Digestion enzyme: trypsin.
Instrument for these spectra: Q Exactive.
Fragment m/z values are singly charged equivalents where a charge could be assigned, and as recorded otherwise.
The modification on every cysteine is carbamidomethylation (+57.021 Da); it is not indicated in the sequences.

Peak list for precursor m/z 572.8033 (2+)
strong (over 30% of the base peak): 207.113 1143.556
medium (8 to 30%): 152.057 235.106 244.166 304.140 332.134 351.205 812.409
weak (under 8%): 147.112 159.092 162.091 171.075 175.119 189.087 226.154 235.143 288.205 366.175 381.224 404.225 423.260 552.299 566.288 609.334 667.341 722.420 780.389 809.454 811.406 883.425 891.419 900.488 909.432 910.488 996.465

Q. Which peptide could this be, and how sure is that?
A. SFTSIDLHPK (prob. 0.99)

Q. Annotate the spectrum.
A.
  147.112 y1
  207.113 a2
  226.154 y2-H2O
  235.106 b2
  244.166 y2
  366.175 int(DLH)
  381.224 y3
  609.334 y5
  722.420 y6
  809.454 y7
  883.425 b8-H2O
  910.488 y8